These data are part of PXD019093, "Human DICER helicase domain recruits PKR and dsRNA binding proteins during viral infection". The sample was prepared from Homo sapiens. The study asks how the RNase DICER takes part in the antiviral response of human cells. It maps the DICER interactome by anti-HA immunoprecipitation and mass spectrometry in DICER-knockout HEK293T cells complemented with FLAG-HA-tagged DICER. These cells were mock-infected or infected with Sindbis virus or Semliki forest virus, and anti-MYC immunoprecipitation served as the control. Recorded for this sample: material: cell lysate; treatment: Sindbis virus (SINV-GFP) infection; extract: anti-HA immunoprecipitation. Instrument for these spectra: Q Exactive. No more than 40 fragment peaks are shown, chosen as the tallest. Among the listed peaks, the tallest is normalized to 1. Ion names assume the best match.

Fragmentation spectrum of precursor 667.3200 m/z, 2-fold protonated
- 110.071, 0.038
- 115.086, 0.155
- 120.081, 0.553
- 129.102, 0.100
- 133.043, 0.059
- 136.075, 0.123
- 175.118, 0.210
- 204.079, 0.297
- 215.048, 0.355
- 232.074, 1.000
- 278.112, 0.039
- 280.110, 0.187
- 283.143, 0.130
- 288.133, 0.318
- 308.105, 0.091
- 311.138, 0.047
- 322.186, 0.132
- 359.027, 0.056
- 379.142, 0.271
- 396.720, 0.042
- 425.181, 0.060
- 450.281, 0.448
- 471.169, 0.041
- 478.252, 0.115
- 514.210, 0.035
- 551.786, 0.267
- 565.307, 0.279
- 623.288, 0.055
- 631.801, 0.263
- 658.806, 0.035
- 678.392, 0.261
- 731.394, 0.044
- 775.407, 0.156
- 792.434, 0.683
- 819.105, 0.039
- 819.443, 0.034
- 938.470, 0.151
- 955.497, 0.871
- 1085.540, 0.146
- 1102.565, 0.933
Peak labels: 175.118 = y1+, 322.186 = y2+, 450.281 = y3+, 565.307 = y4+, 678.392 = y5+, 792.434 = y6+, 396.720 = y6++, 955.497 = y7+, 478.252 = y7++, 1102.565 = y8+, 551.786 = y8++, 631.801 = y9++, 232.074 = b2+, 379.142 = b3+, 775.407 = y6-NH3+, 938.470 = y7-NH3+, 1085.540 = y8-NH3+, 623.288 = y9-NH3++, 204.079 = a2+, 658.806 = precursor-NH3++, 278.112 = int YN, 280.110 = int C[+57.0215]F-CO, 283.143 = int FY-CO, 308.105 = int C[+57.0215]F, 311.138 = int FY, 425.181 = int FYN, 471.169 = int C[+57.0215]FY, 120.081 = immonium F, 133.043 = immonium C(cam), 136.075 = immonium Y
Top candidate: AC[+57.0215]FYNLDKFR
Chance of being right: 99%
Next best: none
Modifications: carbamidomethylation on C2
Elemental formula: C61H88N16O16S
Calculated mass: 1332.6285 Da
Precursor mass error: -2.3 ppm
Explained intensity: 87%
Precursor neutral mass: 1332.625 Da
Residues whose order the peaks leave open: none